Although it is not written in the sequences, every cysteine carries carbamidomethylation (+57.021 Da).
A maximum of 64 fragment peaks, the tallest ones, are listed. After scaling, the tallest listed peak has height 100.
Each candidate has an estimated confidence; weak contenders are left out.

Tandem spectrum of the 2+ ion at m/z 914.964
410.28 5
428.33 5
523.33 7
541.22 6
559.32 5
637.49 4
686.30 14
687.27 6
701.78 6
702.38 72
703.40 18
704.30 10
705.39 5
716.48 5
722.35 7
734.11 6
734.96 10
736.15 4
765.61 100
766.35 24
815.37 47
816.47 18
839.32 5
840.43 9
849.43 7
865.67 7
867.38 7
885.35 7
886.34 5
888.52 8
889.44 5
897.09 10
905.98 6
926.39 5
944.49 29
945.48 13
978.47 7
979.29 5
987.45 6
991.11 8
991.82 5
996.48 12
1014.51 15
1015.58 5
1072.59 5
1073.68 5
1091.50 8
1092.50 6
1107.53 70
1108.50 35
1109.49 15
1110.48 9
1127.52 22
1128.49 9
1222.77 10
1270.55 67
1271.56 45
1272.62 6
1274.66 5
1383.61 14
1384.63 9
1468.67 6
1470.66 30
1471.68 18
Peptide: STGISLYYELPEESLK
Assignment confidence: very likely, 90%
Also possible: none
Chemical formula: C83H129N17O29 | Theoretical neutral mass: 1827.9142 Da | Explained intensity: 62% | Bonds covered: 7 of 15 | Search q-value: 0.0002 | From protein: Tr-type G domain-containing protein (KP509_25G007600, A0A8T2RPT8) | Neutral mass: 1827.913 Da | Stretches of unproven order: S1-I4, P11-K16
Labelled peaks: y6 = 702.38, y9 = 1107.53, y10 = 1270.55, y7 = 815.37, y10 isotope = 1271.56, y9 isotope = 1108.50, y12 = 1470.66, y8 = 944.49, b10 = 1127.52, y7 isotope = 816.47, y6 isotope = 703.40, y12 isotope = 1471.68, b9 = 1014.51, y11 = 1383.61, y8 isotope = 945.48, b9-H2O = 996.48, b10 isotope = 1128.49, y11 isotope = 1384.63, b7 = 722.35, b8 = 885.35, b8-H2O = 867.38, b6-H2O = 541.22, precursor-H2O^2+ = 905.98, y8-H2O = 926.39, b6 = 559.32, b8 isotope = 886.34, b9 isotope = 1015.58

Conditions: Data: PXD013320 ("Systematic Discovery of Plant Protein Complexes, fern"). The analysed material came from Ceratopteris richardii. Recorded for this sample: run type: fraction series; material: frond extract; extract: native extract, size exclusion chromatography. Cleavage enzyme: trypsin. Acquired on Orbitrap Fusion. Fragment m/z values are accurate only to about 0.5.